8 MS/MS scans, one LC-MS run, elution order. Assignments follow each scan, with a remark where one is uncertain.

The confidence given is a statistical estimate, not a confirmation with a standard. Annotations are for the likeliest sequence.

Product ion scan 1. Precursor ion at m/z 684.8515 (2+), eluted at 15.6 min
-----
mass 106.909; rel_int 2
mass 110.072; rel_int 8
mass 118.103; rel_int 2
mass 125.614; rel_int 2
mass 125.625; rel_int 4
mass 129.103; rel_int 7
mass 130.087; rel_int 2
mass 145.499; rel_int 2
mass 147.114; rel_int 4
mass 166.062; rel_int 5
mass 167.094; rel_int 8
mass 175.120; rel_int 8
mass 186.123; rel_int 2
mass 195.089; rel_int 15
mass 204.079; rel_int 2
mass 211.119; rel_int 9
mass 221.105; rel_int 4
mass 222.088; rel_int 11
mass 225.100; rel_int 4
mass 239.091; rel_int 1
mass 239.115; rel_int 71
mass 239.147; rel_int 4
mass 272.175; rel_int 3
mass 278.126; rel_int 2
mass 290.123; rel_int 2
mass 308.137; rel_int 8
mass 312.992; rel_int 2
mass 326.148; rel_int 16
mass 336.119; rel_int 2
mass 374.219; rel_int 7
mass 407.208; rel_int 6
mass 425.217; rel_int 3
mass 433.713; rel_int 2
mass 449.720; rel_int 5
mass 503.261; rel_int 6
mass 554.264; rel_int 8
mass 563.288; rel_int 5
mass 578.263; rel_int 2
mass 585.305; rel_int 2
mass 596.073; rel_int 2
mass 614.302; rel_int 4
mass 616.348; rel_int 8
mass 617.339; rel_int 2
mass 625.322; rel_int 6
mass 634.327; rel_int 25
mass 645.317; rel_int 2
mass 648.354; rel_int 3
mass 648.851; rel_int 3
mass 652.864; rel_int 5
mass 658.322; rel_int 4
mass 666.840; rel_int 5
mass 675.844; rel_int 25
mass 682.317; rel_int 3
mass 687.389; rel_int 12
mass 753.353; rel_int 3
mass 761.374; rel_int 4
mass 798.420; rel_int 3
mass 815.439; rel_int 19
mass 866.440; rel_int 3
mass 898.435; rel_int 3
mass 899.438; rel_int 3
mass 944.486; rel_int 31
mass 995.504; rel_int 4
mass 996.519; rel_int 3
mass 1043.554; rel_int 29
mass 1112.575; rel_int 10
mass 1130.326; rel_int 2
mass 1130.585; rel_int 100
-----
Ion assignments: 1130.585: y10, 239.115: b2, 944.486: y8, 1043.554: y9, 675.844: precursor-H2O++, 634.327: y11++, 815.439: y7, 326.148: b3, 687.389: y6, 1112.575: y10-H2O, 211.119: a2, 616.348: y5, 110.072: imm. H, 554.264: b5, 175.120: y1, 308.137: b3-H2O, 374.219: y3, 407.208: b4-H2O, 625.322: y11-H2O++, 503.261: y4, 225.100: internal-HS, 221.105: b2-H2O, 798.420: y7-NH3, 753.353: b7, 682.317: b6, 866.440: b8, 425.217: b4
Leading candidate: THSVEQALEAQR, very high, 99%
PTMs: none
Formula: C56H93N19O21

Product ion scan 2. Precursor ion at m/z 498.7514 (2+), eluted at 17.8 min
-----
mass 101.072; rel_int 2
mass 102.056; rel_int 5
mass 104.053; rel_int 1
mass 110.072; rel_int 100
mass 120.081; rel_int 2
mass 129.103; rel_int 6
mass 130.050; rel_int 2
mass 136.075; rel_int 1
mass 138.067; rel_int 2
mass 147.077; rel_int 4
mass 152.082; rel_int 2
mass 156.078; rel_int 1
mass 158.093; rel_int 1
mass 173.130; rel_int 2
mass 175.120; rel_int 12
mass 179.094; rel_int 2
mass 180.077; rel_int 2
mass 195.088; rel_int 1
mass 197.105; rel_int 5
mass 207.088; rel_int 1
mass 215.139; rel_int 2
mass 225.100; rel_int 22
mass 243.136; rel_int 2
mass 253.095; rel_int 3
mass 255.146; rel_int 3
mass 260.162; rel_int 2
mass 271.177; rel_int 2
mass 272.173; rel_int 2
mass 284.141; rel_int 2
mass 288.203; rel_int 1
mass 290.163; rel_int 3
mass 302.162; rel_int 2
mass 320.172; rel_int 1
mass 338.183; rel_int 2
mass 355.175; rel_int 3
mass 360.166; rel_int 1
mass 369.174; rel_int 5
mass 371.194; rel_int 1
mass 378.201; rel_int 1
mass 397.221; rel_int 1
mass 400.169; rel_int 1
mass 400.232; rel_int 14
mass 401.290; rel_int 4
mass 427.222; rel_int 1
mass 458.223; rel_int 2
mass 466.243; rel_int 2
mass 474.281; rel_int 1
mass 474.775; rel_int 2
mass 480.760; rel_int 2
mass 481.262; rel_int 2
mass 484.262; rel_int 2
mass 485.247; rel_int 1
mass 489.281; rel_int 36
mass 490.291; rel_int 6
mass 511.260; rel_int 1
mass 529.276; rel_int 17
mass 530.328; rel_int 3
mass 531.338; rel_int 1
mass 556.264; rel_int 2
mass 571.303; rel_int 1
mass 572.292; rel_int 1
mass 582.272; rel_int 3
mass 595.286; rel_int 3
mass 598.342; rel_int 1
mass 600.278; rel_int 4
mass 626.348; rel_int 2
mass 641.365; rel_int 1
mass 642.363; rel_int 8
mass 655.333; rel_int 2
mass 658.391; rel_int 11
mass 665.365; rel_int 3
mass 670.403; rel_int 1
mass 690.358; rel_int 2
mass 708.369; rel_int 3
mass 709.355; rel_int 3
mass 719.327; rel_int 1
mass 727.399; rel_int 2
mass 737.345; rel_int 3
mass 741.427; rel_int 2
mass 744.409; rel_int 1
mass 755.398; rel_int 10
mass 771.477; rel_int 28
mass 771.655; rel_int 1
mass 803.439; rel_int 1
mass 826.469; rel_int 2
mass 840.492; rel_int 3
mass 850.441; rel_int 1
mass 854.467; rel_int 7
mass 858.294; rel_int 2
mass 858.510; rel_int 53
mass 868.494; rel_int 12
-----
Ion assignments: 110.072: imm. H, 225.100: a2, 369.174: b6++, 147.077: y1, 600.278: b5, 253.095: b2, 737.345: b6, 582.272: b5-H2O, 130.050: y1-NH3, 338.183: internal-ISH, 260.162: y2, 120.081: imm. F, 243.136: y2-NH3, 101.072: imm. Q, 466.243: y4-H2O, 397.221: y3, 360.166: b6-H2O++, 719.327: b6-H2O, 320.172: internal-ISH-H2O, 744.409: y6
Leading candidate: HDFISHLQ, low, 50%

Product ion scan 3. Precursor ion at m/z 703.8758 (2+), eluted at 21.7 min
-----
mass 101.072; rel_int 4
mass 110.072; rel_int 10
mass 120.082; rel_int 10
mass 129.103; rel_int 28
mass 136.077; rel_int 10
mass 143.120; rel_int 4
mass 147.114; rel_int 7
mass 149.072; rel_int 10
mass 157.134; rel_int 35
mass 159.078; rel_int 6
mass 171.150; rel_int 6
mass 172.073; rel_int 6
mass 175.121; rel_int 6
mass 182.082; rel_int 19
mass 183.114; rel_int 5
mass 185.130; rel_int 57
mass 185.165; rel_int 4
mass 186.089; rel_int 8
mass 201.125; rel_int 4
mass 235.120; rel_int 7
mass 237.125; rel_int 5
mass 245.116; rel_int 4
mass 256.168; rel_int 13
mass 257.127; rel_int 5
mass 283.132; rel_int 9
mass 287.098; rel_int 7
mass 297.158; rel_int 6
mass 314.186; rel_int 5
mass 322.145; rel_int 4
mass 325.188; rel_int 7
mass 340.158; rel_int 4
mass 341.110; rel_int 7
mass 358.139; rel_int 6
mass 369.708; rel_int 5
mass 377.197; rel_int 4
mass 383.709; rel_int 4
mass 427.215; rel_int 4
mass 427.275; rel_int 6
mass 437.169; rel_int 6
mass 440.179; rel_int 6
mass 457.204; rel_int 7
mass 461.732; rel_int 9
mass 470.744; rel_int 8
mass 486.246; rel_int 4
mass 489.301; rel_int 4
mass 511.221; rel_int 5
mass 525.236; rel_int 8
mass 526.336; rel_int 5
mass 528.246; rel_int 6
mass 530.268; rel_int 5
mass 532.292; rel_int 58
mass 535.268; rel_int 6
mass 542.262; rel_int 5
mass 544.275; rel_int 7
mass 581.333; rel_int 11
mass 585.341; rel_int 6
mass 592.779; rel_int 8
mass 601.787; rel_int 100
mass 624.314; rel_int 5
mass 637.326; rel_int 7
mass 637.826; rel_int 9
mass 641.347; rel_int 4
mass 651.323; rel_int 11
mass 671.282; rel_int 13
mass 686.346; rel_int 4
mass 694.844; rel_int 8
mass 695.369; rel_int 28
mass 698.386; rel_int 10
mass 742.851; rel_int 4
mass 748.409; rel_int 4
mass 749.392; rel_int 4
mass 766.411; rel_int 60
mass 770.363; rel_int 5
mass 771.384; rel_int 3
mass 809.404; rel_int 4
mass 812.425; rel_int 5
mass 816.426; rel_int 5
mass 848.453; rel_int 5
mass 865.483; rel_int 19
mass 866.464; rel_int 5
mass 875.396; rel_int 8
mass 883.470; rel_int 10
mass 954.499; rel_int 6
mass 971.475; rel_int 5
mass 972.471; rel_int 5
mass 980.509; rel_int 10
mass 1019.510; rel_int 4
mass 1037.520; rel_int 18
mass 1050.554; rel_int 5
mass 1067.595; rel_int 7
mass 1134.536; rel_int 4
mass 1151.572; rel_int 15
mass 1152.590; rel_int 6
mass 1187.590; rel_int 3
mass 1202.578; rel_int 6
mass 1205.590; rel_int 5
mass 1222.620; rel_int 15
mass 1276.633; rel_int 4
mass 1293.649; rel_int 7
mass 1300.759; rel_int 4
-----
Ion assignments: 766.411: y7, 185.130: b2, 157.134: a2, 695.369: y6, 182.082: y1, 865.483: y8, 1037.520: y10, 1151.572: y11, 1222.620: y12, 256.168: b3, 581.333: y5, 980.509: y9, 136.077: imm. Y, 283.132: y2, 525.236: b6-NH3, 1293.649: y13, 1067.595: b11, 287.098: internal-NGD, 358.139: internal-ANGD, 954.499: b10, 542.262: b6, 1205.590: y12-NH3, 257.127: internal-AAN, 624.314: b7-NH3, 1050.554: b11-NH3, 314.186: internal-ANK, 848.453: y8-NH3, 383.709: y7++, 748.409: y7-H2O, 749.392: y7-NH3, 340.158: y3, 1019.510: y10-H2O, 1134.536: y11-NH3, 1276.633: y13-NH3, 322.145: y3-H2O
Leading candidate: IAANGDVANKIGTY, high, 90%
PTMs: none
Formula: C61H99N17O21

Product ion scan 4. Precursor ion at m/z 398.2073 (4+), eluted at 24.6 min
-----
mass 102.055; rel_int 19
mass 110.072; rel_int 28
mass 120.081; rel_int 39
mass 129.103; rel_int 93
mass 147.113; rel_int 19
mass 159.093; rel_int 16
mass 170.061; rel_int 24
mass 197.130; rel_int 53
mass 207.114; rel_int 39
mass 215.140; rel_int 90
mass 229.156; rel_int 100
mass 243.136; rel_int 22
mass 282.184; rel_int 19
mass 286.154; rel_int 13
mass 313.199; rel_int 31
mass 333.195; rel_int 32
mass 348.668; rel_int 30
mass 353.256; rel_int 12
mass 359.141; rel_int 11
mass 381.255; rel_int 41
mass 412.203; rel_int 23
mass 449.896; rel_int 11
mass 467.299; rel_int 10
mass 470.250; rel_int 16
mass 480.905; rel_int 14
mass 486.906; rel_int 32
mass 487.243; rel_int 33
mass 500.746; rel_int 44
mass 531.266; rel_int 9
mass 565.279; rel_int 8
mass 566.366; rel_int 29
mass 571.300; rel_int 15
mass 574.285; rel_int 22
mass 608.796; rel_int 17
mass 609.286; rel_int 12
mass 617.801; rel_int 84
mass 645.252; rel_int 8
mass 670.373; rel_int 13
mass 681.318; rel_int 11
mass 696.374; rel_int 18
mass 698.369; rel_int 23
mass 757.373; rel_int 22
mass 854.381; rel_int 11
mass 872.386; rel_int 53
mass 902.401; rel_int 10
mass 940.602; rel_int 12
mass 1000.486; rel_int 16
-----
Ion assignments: 129.103: y1-H2O, 215.140: a2, 617.801: y10++, 872.386: y7, 500.746: y8++, 120.081: imm. F, 333.195: y2, 110.072: imm. H, 412.203: y10+++, 574.285: y9++, 243.136: b2, 757.373: y6, 147.113: y1, 102.055: imm. E, 608.796: y10-H2O++, 159.093: imm. W, 1000.486: y8, 470.250: y3, 571.300: y4, 286.154: y4++, 609.286: y10-NH3++, 854.381: y7-H2O, 449.896: y11+++, 565.279: y9-H2O++
Leading candidate: LELSFKDGETHWK, very high, 99%
PTMs: none
Formula: C73H108N18O22

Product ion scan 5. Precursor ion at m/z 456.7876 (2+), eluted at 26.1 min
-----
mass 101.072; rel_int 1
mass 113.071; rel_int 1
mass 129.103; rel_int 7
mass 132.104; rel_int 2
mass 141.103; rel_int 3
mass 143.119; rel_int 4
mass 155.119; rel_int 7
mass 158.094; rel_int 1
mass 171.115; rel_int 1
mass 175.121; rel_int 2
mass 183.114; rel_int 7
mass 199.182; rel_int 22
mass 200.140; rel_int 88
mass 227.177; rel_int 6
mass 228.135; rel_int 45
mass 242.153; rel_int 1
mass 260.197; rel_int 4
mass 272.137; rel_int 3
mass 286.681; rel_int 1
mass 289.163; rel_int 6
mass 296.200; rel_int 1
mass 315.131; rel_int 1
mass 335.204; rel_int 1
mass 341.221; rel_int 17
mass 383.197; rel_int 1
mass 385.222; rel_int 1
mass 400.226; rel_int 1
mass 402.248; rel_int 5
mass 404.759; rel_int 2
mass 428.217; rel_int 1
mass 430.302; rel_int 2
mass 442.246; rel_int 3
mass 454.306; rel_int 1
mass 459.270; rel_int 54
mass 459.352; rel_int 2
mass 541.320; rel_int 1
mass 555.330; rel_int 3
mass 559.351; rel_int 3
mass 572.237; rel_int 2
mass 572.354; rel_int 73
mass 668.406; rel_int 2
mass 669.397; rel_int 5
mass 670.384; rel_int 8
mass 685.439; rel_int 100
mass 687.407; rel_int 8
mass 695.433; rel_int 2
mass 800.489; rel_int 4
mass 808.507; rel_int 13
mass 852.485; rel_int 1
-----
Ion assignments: 685.439: y7, 200.140: a2, 572.354: y6, 459.270: y5, 228.135: b2, 199.182: internal-II-CO, 341.221: b3, 289.163: y3, 227.177: internal-II, 402.248: y4, 143.119: internal-IG-CO, 272.137: y3-NH3, 555.330: y6-NH3, 442.246: y5-NH3, 175.121: y1, 171.115: internal-IG, 158.094: y1-NH3, 385.222: y4-NH3, 286.681: y6++, 454.306: b4
Leading candidate: NIIIGIGGR, very high, 99%
PTMs: none
Formula: C40H73N13O11

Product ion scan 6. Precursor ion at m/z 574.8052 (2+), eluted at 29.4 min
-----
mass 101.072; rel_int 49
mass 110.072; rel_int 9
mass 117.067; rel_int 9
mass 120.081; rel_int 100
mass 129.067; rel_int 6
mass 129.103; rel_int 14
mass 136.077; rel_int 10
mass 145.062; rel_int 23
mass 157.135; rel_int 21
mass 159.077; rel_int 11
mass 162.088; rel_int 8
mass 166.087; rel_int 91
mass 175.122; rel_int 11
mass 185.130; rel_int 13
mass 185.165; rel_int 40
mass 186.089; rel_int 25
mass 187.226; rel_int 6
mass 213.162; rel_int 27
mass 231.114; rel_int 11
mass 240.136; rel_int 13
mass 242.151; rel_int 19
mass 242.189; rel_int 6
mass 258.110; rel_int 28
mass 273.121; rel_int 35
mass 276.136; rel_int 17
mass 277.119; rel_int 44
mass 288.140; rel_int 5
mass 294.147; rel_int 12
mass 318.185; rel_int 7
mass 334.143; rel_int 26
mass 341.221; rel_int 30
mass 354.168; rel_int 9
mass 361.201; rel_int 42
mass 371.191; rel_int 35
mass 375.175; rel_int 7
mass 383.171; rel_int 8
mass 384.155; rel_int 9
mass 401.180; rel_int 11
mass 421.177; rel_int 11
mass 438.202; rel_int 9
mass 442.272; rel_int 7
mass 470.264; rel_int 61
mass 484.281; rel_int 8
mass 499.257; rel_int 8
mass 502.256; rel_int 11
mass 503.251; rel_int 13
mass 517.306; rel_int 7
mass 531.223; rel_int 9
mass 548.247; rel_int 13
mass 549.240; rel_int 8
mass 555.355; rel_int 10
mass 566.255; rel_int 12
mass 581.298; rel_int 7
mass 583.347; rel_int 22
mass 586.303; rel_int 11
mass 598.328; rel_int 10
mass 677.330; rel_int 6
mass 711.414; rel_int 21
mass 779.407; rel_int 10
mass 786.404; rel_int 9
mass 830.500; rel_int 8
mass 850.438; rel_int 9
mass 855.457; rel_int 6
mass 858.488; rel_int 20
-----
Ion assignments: 120.081: imm. F, 166.087: y1, 470.264: b4, 101.072: imm. Q, 277.119: y2-NH3, 185.165: a2, 273.121: internal-QSG, 341.221: b3, 258.110: internal-QE, 213.162: b2, 334.143: y3-NH3, 186.089: internal-GQ, 145.062: internal-SG, 583.347: b5, 711.414: b6, 242.151: internal-LQ, 276.136: y2-H2O, 548.247: y5-H2O, 294.147: y2, 566.255: y5, 421.177: y4-NH3, 401.180: internal-QSGQ, 555.355: a5, 117.067: internal-SG-CO, 438.202: y4, 484.281: internal-LQEI, 549.240: y5-NH3, 499.257: internal-QEIQ, 442.272: a4, 855.457: b8
Leading candidate: VLQEIQSGQF, very high, 99%
PTMs: none
Formula: C51H81N13O17

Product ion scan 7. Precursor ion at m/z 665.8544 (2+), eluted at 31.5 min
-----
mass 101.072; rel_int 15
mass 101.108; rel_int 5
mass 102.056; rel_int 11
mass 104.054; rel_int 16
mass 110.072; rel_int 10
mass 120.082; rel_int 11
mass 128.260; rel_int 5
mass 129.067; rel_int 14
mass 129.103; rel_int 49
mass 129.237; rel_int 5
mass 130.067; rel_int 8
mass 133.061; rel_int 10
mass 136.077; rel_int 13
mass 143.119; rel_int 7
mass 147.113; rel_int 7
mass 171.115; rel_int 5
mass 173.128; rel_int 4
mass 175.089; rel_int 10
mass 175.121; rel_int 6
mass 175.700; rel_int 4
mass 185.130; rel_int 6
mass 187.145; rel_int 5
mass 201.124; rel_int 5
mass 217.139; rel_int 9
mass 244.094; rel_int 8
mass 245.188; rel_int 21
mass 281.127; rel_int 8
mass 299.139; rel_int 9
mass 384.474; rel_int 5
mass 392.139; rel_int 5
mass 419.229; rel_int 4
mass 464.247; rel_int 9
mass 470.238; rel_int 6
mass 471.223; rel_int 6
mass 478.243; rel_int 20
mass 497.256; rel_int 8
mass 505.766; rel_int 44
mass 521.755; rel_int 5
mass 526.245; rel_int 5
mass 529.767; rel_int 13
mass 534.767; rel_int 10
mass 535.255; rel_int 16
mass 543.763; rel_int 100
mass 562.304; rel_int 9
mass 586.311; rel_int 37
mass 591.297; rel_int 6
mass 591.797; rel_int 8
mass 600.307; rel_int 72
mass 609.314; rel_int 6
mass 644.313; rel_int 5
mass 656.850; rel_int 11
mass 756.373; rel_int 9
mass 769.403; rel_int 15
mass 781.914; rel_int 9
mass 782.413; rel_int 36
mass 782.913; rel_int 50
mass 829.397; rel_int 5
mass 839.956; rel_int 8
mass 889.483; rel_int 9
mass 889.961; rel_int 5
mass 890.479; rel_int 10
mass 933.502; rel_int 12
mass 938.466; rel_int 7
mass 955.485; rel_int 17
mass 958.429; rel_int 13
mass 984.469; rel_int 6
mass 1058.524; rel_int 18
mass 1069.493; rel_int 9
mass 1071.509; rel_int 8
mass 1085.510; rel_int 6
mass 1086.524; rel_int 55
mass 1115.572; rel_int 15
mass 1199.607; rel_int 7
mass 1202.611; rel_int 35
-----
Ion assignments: 543.763: b9++, 600.307: b10++, 1086.524: b9, 1202.611: y10, 245.188: y2, 478.243: b8++, 1058.524: a9, 955.485: b8, 104.054: imm. M, 535.255: b9-NH3++, 769.403: b7, 1115.572: y9, 102.056: imm. E, 656.850: precursor-H2O++, 534.767: b9-H2O++, 562.304: y4, 1069.493: b9-NH3, 464.247: y7-NH3++, 591.797: b10-NH3++, 1199.607: b10, 938.466: b8-NH3, 591.297: b10-H2O++, 101.108: a1
Leading candidate: KSGNRPEWMIL, very high, 99%
PTMs: none
Formula: C59H95N17O16S

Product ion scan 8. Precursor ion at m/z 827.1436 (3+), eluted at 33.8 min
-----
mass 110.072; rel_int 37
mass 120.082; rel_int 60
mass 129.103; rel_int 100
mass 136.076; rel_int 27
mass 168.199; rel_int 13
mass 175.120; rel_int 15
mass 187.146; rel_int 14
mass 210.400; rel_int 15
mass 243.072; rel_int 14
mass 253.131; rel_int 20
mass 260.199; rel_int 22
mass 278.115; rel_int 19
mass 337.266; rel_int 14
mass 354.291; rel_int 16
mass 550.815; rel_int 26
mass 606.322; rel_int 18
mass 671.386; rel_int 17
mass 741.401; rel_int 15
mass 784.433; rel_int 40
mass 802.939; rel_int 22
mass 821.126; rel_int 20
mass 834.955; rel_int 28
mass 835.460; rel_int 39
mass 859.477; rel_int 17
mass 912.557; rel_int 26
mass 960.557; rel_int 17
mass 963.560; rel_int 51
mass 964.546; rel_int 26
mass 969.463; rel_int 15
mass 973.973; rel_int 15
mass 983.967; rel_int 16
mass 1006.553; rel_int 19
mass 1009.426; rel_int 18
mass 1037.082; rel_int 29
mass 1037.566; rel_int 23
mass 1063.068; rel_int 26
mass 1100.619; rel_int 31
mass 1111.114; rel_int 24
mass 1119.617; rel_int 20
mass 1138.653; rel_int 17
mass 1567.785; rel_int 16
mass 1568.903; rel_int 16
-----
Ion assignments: 129.103: y1-H2O, 120.082: imm. F, 963.560: y8, 784.433: y13++, 835.460: y14++ iso1, 110.072: imm. H, 1100.619: y9, 1037.082: b18++, 834.955: y14++, 1063.068: y18++, 550.815: y9++, 912.557: b8, 1111.114: y19-NH3++, 260.199: y2, 1119.617: y19++, 606.322: y10-NH3++, 1138.653: b10, 671.386: y11++, 337.266: b3-H2O
Leading candidate: KIINQTITPEIQHSLVQEFIK, high, 90%
PTMs: none
Formula: C113H187N29O33

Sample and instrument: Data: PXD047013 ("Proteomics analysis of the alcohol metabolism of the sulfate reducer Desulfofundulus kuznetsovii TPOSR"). Origin (species): Desulfofundulus sp. TPOSR. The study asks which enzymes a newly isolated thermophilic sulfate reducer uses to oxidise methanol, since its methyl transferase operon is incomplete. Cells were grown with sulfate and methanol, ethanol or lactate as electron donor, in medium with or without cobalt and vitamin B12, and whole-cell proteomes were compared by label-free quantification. Sample details: strain: TPOSR (DSM 110707); genome: GCF_011393055.1; material: cells; treatment: methanol (20 mM) as electron donor; time: mid-exponential phase. The peptides result from digestion with trypsin. The mass spectrometer used was Orbitrap Exploris 480, with HCD as the fragmentation method.